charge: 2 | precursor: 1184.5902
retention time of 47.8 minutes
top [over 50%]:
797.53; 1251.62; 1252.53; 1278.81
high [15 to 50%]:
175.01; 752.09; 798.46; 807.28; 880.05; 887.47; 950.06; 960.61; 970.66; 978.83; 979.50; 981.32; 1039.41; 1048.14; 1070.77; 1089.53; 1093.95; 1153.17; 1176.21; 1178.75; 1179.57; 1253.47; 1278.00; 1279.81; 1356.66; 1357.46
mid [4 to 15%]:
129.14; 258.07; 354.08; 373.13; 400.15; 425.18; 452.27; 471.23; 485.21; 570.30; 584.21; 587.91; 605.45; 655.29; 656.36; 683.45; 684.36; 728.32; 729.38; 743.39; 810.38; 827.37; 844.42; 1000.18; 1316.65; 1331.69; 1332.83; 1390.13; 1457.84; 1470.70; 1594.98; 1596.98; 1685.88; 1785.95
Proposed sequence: WVNALVSELNDKEQHGSQWK (fairly high)
Modifications: none | Molecular formula: C105H158N30O33 | Calculated monoisotopic mass: 2367.1608 Da | Precursor mass error: +2.1 ppm | Explained intensity: 10% | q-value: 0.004 | Measured neutral mass: 2367.166 Da | Residues the ladder does not order: W1-N3, S7-L9, N10-H15, G16-K20
Assignments: 605.45 = y_5; 1356.66 = y_11; 1685.88 = y_14 +SEL; 400.15 = b_3 +WVN; 471.23 = b_4 +A; 584.21 = b_5 +L; 683.45 = b_6 +V; 129.14 = y_1-H2O; 258.07 = a_2; 655.29 = a_6; 1357.46 = y_11 iso1

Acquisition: The enzyme used for digestion was trypsin. Instrument: Orbitrap Fusion, HCD. Fragment masses are of low resolution, good to about 0.5 m/z.